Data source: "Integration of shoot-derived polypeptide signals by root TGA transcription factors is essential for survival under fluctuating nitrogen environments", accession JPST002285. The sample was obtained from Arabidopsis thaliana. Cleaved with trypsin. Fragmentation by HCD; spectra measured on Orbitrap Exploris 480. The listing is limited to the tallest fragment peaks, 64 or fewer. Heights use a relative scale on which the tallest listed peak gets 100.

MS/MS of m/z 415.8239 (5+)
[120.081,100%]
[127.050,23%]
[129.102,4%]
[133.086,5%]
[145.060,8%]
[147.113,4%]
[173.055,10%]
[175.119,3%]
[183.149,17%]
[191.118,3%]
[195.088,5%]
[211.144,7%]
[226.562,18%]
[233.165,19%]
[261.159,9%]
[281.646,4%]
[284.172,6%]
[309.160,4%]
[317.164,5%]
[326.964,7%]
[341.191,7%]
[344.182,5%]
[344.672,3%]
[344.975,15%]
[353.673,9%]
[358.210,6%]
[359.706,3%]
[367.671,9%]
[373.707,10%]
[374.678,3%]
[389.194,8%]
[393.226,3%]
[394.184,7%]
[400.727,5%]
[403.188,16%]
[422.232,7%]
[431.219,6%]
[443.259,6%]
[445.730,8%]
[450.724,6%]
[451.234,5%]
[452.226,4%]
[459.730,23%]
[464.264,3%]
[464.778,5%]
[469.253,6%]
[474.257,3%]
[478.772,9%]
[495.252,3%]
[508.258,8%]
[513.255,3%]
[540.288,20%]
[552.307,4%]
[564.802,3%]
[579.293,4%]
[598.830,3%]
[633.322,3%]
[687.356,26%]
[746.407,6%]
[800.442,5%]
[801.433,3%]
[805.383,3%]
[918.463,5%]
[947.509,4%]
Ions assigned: y1 at 147.113, y2 at 284.172, y3 at 341.191, y4 at 469.253, y5 at 540.288, y6 at 687.356, y6^2+ at 344.182, y7 at 800.442, y7^2+ at 400.727, y8 at 947.509, y8^2+ at 474.257, b2 at 173.055, b8^2+ at 367.671, b9^2+ at 403.188, b10 at 918.463, b10^2+ at 459.730, b11^2+ at 508.258, b12^2+ at 564.802, y1-H2O at 129.102, y4-NH3 at 452.226, b9-H2O^2+ at 394.184, b10-H2O^2+ at 450.724, a2 at 145.060, int. LP-CO at 183.149, int. GH at 195.088, int. LP at 211.144, int. IF-CO at 233.165, int. IF at 261.159, int. PIF at 358.210, immonium F at 120.081
Matches:
  GDGGGRPHALPIFLFAQGHK, 99%
Neutral mass: 2074.083 Da